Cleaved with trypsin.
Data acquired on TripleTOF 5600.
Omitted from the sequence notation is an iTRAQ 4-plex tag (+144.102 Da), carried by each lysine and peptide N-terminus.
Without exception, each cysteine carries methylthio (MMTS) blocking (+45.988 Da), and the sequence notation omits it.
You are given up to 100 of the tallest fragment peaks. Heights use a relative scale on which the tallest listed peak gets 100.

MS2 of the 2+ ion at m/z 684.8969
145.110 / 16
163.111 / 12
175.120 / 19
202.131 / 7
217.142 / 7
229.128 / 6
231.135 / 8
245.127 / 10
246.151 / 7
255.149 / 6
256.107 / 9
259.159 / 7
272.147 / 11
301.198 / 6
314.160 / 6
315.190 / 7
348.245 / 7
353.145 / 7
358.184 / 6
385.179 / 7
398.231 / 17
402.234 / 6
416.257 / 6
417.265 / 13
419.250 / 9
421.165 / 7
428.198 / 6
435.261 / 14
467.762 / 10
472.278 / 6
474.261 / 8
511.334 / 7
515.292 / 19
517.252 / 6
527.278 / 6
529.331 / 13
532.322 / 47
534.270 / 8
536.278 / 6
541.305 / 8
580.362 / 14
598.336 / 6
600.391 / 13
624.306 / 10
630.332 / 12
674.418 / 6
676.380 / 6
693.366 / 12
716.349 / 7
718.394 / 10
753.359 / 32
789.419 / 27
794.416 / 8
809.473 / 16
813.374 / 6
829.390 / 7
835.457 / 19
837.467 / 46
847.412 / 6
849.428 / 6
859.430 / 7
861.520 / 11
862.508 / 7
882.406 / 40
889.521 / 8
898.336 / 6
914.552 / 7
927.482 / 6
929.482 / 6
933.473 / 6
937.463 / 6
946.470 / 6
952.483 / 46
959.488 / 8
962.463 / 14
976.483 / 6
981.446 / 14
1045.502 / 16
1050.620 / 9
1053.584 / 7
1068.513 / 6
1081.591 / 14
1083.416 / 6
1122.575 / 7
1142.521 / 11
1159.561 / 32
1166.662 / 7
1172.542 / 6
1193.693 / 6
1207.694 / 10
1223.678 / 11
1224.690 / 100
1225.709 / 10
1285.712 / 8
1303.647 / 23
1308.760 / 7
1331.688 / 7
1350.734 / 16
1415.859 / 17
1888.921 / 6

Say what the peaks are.
145.110: tag ion, 175.120: y1, 467.762: b6(2+), 515.292: y4-NH3, 532.322: y4, 541.305: b7(2+), 580.362: b2, 676.380: p-NH3(2+), 718.394: y6, 789.419: y7, 809.473: a5, 837.467: b5, 952.483: y8, 1081.591: b7

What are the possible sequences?
KYAGEPFLR, confident

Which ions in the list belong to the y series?
y1, y4, y6, y7 and y8.

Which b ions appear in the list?
b2, b5, b6 and b7.

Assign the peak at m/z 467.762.
What appears at m/z 467.762 is b6(2+), namely the first 6 residues (KYAGEP), charge 2+.

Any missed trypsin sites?
1; cleavage was missed after K1.